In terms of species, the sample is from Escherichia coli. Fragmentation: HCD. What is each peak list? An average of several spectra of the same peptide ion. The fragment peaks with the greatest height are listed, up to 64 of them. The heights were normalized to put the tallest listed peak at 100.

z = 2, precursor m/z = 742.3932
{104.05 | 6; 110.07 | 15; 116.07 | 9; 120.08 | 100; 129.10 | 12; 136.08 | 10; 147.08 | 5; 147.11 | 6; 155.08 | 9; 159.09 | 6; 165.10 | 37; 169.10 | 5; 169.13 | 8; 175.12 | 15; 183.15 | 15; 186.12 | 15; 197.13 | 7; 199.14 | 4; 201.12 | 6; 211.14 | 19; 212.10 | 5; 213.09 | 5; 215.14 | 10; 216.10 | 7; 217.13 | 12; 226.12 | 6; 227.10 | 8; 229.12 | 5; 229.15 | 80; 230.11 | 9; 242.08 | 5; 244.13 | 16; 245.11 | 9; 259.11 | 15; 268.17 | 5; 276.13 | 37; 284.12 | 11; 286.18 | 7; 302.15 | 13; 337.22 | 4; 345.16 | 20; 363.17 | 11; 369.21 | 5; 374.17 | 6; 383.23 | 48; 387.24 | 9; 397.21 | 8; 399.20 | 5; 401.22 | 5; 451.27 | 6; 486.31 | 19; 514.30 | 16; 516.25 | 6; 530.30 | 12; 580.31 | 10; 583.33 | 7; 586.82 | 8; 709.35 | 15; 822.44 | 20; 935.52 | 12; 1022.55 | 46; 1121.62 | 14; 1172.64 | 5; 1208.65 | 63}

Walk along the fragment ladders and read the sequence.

Precursor (2+) at m/z 742.3932: neutral mass 1482.772 Da.

The y series goes from the C-terminus, and its starting value is water plus a proton (19.018):
y1 175.12: +156.10 = R
y3 451.27: +276.15 = tentatively L/I + Y, order unknown
y4 580.31: +129.04 = E
y5 709.35: +129.04 = E
y6 822.44: +113.09 = L/I
y7 935.52: +113.08 = L/I
y8 1022.55: +87.03 = S
y9 1121.62: +99.07 = V
y10 1208.65: +87.03 = S
MH+ exceeds the last y ion by 275.13, corresponding to tentatively F + Q, or K + M(+15.99), order unknown

From the N-terminus, the b series, with one proton (1.007) as its origin:
b2 276.13: +275.12 = tentatively F + Q, or K + M(+15.99), order unknown
b3 363.17: +87.04 = S

Putting the steps together: [275.12]SVSLLEE[276.15]R. This is not a full sequence. Each L may be isoleucine.

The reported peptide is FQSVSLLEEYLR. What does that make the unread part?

275.12 Da is FQ, whose residues add up to 275.127.
276.15 Da is YL, whose residues add up to 276.147.
The whole peptide comes to 1482.772 Da, against 1482.772 measured.

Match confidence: very high, 99%
Fragment annotation: 175.12: y1, 451.27: y3, 580.31: y4, 709.35: y5, 822.44: y6, 935.52: y7, 1022.55: y8, 1121.62: y9, 1208.65: y10, 276.13: b2, 363.17: b3, 259.11: b2-NH3, 345.16: b3-H2O, 201.12: internal SL, 216.10: internal QS, 120.08: immonium F, 136.08: immonium Y